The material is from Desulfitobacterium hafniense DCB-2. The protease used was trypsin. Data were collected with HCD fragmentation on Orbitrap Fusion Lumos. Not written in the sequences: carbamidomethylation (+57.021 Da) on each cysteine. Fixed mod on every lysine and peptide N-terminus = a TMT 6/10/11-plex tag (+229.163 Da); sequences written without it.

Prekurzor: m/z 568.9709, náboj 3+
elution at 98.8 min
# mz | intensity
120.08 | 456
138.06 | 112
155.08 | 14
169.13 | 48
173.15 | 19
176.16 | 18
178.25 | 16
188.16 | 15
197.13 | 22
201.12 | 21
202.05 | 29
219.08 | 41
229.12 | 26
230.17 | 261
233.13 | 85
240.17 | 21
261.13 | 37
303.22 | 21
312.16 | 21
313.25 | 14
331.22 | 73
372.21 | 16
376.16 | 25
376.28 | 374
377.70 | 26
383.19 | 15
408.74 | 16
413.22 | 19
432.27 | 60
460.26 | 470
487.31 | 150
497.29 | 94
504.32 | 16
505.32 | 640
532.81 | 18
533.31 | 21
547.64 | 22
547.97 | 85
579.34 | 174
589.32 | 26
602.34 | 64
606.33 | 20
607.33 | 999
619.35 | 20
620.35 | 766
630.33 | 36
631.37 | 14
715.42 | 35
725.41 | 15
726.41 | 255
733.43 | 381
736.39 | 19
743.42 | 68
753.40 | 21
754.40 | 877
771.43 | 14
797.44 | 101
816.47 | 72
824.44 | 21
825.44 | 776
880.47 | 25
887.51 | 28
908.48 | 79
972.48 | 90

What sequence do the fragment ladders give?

From precursor m/z 568.9709 and charge 3+, the neutral mass comes to 1703.891 Da.

Here is the y series, read from the C-terminus and starting from water plus a proton (19.018):
y1 376.28: +357.26 = K(+229.16)
y2 505.32: +129.04 = E
y3 620.35: +115.03 = D
y4 733.43: +113.08 = L/I
y5 880.47: +147.04 = M(+15.99)
The whole peptide (MH+) lies 824.43 above the last y ion, matching a stretch that the mass alone does not identify

b series read N-terminus first; origin at a proton (1.007):
b1 331.22: +330.21 = T with the terminal +229.16
b2 460.26: +129.04 = E
b3 607.33: +147.07 = F
b4 754.40: +147.07 = F
b5 825.44: +71.04 = A
b6 972.48: +147.04 = M(+15.99)

The peptide in the match is TEFFAM(ox)LDEK, at 1703.885 Da by calculation. Caveat: nothing in these steps tells L from I.

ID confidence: 0.99
Matched peaks: imm F = 120.08 | internal LD-CO = 201.12 | internal AM(ox) = 219.08 | internal LD = 229.12 | cleaved tag = 230.17 | internal M(ox)L-CO = 233.13 | internal M(ox)L = 261.13 | a1 = 303.22 | b1 = 331.22 | internal M(ox)LD = 376.16 | y1 = 376.28 | a2 = 432.27 | b2 = 460.26 | y2-H2O = 487.31 | y2 = 505.32 | p-CH4SO 3+ = 547.64 | a3 = 579.34 | b3-H2O = 589.32 | y3-H2O = 602.34 | b3 = 607.33 | y3 = 620.35 | y4-H2O = 715.42 | a4 = 726.41 | y4 = 733.43 | b4-H2O = 736.39 | b4 = 754.40 | a5 = 797.44 | y5-CH4SO = 816.47 | b5 = 825.44 | y5 = 880.47 | y6-CH4SO = 887.51 | b6-CH4SO = 908.48 | b6 = 972.48